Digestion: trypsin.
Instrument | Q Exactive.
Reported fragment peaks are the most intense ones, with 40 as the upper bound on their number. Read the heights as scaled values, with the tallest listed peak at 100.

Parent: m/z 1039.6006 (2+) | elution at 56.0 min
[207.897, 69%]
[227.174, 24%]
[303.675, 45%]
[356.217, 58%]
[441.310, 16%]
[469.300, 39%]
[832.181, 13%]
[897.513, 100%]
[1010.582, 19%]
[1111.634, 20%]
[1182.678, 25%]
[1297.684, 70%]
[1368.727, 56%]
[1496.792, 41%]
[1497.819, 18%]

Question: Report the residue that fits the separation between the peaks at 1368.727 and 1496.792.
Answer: The residue mass of glutamine (Q) is 128.059, which matches the gap of 128.065.

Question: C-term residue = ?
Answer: It is arginine (R).

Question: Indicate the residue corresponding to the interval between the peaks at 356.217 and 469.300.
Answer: Measured gap 113.083 versus residue mass 113.084: a match to leucine or isoleucine (L/I).

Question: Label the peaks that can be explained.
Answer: [(897.51, "y8"), (1010.58, "y9 +L"), (1111.63, "y10 +T"), (1182.68, "y11 +A"), (1368.73, "y13 +AD"), (1496.79, "y14 +Q"), (227.17, "b2 +LL"), (356.22, "b3 +E"), (469.30, "b4 +L")]

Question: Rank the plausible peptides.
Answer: LLELLQADATLPIAELAQR
Probability correct: 0.99
Other candidates: none close

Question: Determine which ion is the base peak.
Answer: m/z 897.513 corresponds to y8, i.e. the last 8 residues (PIAELAQR), charge 1+.